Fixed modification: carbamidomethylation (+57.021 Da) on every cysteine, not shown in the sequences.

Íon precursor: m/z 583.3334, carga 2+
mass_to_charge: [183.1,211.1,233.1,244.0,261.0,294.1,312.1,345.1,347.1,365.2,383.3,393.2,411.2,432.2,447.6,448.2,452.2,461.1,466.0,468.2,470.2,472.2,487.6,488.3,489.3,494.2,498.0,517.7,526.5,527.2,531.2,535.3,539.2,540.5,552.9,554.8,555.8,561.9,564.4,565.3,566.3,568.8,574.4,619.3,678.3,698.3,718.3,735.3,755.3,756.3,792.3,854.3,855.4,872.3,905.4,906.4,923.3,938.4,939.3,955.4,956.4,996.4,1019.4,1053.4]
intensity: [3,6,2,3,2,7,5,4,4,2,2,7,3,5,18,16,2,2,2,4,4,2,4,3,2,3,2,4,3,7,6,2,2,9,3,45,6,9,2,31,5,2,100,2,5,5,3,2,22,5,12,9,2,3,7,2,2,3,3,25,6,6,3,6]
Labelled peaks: 183.1 -> a2, 211.1 -> b2, 294.1 -> y2-H2O, 312.1 -> y2, 468.2 -> y3, 470.2 -> b4-H2O, 488.3 -> b4, 565.3 -> y4, 566.3 -> y4 iso1, 574.4 -> prec-H2O++, 678.3 -> y5, 698.3 -> b6, 792.3 -> y6, 854.3 -> b7, 855.4 -> b7 iso1, 938.4 -> y7-NH3, 955.4 -> y7, 956.4 -> y7 iso1
Suggested sequence: PLYNLPRHR 0.99
Calculated mass: 1164.6516 Da
Bond coverage: 6 of 8
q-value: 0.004
Measured neutral mass: 1164.652 Da
Order not shown by the fragments: P1-L2, H8-R9

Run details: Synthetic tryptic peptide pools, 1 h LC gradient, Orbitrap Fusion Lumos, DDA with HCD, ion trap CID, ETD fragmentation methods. The sample: run type: standard; material: synthetic tryptic peptide pool. Ions fragmented via CID. Expect fragment mass errors of up to 0.5 m/z. The sample consists of synthetic peptides.